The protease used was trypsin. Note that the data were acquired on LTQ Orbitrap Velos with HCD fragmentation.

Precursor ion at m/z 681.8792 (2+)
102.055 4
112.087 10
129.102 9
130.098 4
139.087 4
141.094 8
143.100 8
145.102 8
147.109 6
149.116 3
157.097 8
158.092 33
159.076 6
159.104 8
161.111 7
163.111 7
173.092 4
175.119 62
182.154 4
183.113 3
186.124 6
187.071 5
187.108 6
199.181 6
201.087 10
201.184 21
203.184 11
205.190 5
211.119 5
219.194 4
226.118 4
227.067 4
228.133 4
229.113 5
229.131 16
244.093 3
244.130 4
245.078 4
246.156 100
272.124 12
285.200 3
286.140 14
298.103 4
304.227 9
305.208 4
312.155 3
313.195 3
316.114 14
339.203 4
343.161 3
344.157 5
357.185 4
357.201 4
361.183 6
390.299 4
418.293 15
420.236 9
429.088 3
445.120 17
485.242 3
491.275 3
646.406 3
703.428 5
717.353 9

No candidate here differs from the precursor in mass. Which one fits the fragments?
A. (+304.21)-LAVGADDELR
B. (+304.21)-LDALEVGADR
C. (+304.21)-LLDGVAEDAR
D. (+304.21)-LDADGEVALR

C fits best. Matches (b and y ions) = 2 for A, 3 for B, 7 for C and 2 for D.

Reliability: 99%
What each peak is: 102.055 imm. E, 112.087 imm. R-NH3, 129.102 internal-GV-CO, 157.097 internal-GV, 158.092 y1-NH3, 159.076 internal-DA-CO, 173.092 internal-AE-CO, 175.119 y1, 187.071 internal-DA, 201.087 internal-AE, 227.067 internal-ED-H2O, 228.133 internal-GVA, 229.131 y2-NH3, 245.078 internal-ED, 246.156 y2, 272.124 internal-DGV, 286.140 internal-LDG, 298.103 internal-AED-H2O, 305.208 cleaved tag, 316.114 internal-AED, 343.161 internal-DGVA, 344.157 y3-NH3, 361.183 y3, 390.299 a1, 418.293 b1, 646.406 b3, 703.428 b4, 717.353 y7